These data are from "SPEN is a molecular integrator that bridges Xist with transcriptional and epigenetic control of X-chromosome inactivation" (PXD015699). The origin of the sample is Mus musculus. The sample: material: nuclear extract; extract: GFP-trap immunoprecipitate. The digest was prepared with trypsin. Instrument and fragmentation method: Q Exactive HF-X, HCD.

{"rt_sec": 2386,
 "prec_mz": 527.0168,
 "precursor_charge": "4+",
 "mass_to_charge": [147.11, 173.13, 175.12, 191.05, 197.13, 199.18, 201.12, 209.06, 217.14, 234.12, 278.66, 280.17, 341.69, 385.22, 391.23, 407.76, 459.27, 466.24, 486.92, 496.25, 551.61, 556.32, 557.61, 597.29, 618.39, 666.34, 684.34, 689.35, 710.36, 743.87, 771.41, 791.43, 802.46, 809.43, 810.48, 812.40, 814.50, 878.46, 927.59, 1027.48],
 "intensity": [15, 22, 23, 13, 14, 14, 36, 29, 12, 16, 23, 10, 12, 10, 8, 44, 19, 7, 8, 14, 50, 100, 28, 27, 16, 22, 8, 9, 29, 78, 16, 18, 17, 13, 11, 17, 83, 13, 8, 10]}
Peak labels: y2 = 209.06, b3 = 385.22, b9 = 1027.48, b13++ = 743.87, b13+++ = 496.25, b15+++ = 557.61, y2-H2O = 191.05, b12-H2O++ = 666.34, a2 = 201.12
Proposed sequence: VERPDSQTNKPPHPSLLSC (highly likely, 90%)
Mods: none; Molecular formula: C89H145N27O30S; Calculated monoisotopic mass: 2104.0371 Da; Precursor mass error: +0.5 ppm; Intensity explained: 26%; Cleavages seen: 5 of 18; Organism: Mus musculus; Observed mass: 2104.038 Da; Residues the ladder does not order: V1-R3, P4-N9, K10-H13, P14-S15, S18-C19